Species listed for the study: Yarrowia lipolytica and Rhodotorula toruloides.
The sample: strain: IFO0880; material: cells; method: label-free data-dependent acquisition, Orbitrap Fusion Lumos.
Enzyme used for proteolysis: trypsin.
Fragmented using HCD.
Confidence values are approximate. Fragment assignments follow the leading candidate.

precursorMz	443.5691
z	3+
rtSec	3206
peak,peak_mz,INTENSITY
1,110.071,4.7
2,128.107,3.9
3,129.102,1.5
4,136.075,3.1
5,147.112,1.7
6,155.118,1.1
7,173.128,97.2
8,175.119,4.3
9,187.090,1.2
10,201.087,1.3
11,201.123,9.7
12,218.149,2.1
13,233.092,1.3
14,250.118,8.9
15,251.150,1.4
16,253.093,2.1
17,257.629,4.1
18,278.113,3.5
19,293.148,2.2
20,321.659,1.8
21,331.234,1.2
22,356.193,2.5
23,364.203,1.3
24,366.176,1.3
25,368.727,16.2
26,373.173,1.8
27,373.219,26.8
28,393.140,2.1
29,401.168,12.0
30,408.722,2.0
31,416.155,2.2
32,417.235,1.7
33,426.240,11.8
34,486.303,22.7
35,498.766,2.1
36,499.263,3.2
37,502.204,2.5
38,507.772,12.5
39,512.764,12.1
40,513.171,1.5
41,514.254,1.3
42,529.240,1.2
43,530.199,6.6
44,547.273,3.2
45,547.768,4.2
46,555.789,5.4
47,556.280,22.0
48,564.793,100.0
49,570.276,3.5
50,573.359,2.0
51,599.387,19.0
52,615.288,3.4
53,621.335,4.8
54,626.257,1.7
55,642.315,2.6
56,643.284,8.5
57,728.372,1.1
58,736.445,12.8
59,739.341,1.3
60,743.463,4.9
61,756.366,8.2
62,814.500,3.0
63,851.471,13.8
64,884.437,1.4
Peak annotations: 110.07: Imm-H; 136.08: Imm-Y; 173.13: a2; 175.12: y1; 201.12: b2; 250.12: internal-NY-CO; 251.15: internal-HL; 253.09: internal-N(deam)H; 278.11: internal-NY; 356.19: y3-NH3; 366.18: internal-N(deam)HL; 368.73: y6²⁺; 373.22: y3; 393.14: internal-NYN(deam); 416.16: internal-YN(deam)H; 417.24: y7-H2O²⁺; 426.24: y7²⁺; 486.30: y4; 498.77: y8-H2O²⁺; 499.26: y8-NH3²⁺; 507.77: y8²⁺; 529.24: internal-YN(deam)HL; 530.20: internal-NYN(deam)H; 555.79: y9-H2O²⁺; 556.28: y9-NH3²⁺; 564.79: y9²⁺; 599.39: y5; 621.34: y10²⁺; 736.45: y6; 851.47: y7
Proposed sequence: SINYN(deam)HLLPTR
Confidence: 0.99
Alternatives: n/a
PTMs: deamidation on N5 | Mass error: -2.2 ppm | Intensity explained: 80% | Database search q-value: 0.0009 | Stretches of unproven order: P9-T10